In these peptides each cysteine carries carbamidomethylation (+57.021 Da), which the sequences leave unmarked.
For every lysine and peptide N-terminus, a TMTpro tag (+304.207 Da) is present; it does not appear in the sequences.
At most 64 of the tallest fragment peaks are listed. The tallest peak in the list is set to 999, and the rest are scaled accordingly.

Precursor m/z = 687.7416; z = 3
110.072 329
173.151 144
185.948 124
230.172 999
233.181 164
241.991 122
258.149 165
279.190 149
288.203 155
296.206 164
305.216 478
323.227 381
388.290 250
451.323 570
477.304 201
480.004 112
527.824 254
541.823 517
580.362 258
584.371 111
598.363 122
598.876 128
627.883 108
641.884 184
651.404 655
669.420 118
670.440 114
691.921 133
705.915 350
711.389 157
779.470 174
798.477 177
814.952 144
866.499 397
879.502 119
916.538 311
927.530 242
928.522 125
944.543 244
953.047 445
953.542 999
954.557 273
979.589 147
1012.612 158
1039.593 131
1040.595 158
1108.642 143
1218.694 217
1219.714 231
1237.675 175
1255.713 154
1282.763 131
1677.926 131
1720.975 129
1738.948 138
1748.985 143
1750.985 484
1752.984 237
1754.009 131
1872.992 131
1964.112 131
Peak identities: y1 +K (451.32), y2 +E (580.36), y3 +A (651.40), y4 +Q (779.47), y5 +S (866.50), y6 +L (979.59), y7 +E (1108.64), y8 +E (1237.68), b3²⁺ +SKE (477.30), b4²⁺ +E (541.82), b5²⁺ +L (598.36), b6 +S (1282.76), b6²⁺ (641.88), b7²⁺ +Q (705.92), whole tag (305.22)
Peptide: SKEELSQAEK - secure
Mods: only the fixed ones
Chemical formula: C71[13C]21H156N16[15N]6O29
Bonds covered: 8 of 9
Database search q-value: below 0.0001
Residues whose order the peaks leave open: S1-K2

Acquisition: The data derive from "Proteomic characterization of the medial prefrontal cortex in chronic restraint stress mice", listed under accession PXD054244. The sample under study is from Mus musculus. The enzyme used for digestion was trypsin. Data were collected on Orbitrap Fusion Lumos.